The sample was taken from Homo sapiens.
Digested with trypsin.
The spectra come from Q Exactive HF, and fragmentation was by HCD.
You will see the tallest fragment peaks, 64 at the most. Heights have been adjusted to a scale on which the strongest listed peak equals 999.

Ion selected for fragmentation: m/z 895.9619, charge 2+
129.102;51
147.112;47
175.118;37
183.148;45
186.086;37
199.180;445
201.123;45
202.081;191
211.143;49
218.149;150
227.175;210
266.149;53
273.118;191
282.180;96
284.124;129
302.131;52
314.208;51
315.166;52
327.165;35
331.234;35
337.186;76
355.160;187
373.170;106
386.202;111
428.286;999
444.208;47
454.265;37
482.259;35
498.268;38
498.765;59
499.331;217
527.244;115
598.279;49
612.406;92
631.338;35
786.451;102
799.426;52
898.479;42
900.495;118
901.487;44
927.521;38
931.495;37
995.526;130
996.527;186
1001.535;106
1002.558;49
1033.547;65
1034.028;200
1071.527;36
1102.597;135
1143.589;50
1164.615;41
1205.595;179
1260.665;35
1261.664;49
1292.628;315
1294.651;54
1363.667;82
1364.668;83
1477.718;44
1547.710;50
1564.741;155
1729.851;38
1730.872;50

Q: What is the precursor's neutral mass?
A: Take the m/z, subtract 1.00728, multiply what remains by 2, and you get 1789.909 Da.

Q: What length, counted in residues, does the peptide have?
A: 17 amino acid residues.

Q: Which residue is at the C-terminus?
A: Lysine, written K.

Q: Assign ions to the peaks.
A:
147.11: y1
218.15: y2
331.23: y3
428.29: y4
612.41: y6
786.45: y7
900.50: y8
1001.54: y9
1102.60: y10
1205.60: y11
1292.63: y12
1363.67: y13
1477.72: y14
1564.74: y15
227.18: b2
314.21: b3
129.10: y1-H2O
201.12: y2-NH3
1547.71: y15-NH3
482.26: b5-NH3
199.18: a2
183.15: int(PL-CO)
186.09: int(NA)
202.08: int(SN)
211.14: int(PL)
273.12: int(SNA)
282.18: int(LAP)
315.17: int(ISN)
386.20: int(ISNA)
1364.67: y13 M+1

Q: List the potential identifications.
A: IISNASCTTNC(pam)LAPLAK
Confidence in the match: 90%
Runners-up: -